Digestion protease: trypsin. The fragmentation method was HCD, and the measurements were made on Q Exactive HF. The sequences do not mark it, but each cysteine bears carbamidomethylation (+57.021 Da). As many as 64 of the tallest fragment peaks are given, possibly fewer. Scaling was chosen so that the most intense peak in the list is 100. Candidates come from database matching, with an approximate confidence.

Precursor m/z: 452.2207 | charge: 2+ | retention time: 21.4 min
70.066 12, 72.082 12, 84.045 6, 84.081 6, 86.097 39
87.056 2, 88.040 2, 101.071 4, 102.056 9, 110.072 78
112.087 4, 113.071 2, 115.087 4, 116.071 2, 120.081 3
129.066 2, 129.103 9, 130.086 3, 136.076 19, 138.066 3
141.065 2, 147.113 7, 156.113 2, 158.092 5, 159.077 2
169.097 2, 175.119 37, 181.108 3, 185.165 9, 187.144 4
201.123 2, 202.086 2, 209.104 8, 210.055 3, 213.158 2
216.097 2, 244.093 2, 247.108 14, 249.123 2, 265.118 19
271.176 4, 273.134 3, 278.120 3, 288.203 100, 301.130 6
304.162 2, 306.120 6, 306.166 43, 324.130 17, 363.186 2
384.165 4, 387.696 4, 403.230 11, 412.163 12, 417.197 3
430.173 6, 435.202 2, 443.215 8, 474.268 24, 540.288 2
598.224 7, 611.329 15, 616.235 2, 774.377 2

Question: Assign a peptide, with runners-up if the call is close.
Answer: EYHADIR
How sure: 99%

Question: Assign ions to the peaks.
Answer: 288.203 = y2 | 110.072 = imm(H) | 306.166 = y5^2 | 86.097 = imm(L/I) | 175.119 = y1 | 474.268 = y4 | 265.118 = a2 | 136.076 = imm(Y) | 324.130 = internal-HAD | 611.329 = y5 | 412.163 = b3-18 | 403.230 = y3 | 102.056 = a1 | 209.104 = internal-HA | 443.215 = prec-18^2 | 598.224 = b5-18 | 430.173 = b3 | 84.045 = imm(E-18) | 301.130 = internal-YH | 158.092 = y1-17 | 271.176 = y2-17 | 112.087 = imm(R-17) | 387.696 = y6^2 | 273.134 = internal-YH-28 | 181.108 = internal-HA-28 | 88.040 = imm(D) | 616.235 = b5

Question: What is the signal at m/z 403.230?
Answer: Ion y3 is the peak at m/z 403.230: the last 3 residues (DIR), charge 1+.

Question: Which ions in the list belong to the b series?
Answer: b3 and b5.